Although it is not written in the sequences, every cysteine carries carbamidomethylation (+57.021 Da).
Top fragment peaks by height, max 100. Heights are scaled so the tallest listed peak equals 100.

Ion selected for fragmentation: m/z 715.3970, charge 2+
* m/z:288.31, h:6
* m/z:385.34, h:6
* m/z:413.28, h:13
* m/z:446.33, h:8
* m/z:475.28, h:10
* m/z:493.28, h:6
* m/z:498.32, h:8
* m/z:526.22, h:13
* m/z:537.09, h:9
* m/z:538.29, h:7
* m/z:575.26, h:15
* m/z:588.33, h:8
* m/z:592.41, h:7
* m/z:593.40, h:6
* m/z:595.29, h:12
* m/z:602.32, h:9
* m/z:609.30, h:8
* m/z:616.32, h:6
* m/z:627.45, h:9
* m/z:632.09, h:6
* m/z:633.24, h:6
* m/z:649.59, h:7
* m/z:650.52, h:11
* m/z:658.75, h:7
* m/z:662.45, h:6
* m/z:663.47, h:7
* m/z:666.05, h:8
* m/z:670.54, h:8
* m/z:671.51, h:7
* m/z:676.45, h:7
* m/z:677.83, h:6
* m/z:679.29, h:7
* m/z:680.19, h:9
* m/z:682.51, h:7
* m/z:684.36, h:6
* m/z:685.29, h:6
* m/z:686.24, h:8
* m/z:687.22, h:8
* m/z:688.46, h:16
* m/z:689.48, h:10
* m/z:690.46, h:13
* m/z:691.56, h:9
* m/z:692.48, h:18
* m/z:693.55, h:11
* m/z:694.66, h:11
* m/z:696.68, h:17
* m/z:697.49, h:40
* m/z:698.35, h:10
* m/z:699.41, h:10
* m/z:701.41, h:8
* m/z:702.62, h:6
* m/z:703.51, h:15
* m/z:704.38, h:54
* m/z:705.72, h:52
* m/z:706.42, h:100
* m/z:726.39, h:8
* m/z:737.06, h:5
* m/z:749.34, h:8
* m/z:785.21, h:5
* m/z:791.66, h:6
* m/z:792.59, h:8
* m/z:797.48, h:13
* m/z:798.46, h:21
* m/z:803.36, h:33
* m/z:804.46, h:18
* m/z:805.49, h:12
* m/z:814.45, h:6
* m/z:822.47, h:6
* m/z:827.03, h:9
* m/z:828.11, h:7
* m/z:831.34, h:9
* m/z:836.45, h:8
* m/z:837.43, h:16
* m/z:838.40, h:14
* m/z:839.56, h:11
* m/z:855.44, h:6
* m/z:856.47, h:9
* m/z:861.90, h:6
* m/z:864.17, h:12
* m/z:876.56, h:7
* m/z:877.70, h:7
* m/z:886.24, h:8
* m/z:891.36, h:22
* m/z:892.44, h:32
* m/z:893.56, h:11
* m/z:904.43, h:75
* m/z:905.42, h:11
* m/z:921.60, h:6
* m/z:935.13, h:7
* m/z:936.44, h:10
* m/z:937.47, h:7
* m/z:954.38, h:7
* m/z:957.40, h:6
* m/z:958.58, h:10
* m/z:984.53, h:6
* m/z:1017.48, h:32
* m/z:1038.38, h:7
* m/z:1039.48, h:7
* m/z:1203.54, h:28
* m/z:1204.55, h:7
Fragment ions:
mz,ion
446.33,y4
575.26,y5 +E
704.38,y6 +E
803.36,y7 +V
904.43,y8 +T
1017.48,y9 +I
1203.54,y11 +GE
602.32,y11^2
658.75,y12^2 +L
413.28,b4
526.22,b5 +I
627.45,b6 +T
726.39,b7 +V
855.44,b8 +E
984.53,b9 +E
686.24,y6-H2O
609.30,b6-H2O
837.43,b8-H2O
498.32,a5
706.42,parent-H2O^2
804.46,y7+i
905.42,y8+i
1204.55,y11+i
Best match: LLGEITVEETGIR (confidence 0.99)
Molecular formula: C62H108N16O22
Calculated monoisotopic mass: 1428.7824 Da
Precursor mass error: -2.1 ppm
Stretches of unproven order: G3-E4, T10-R13

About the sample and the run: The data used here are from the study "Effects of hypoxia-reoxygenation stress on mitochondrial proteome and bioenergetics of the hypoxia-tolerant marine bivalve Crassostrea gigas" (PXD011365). The sample is from Magallana gigas. Digest: trypsin. The fragment scans are low resolution (about ±0.5 m/z).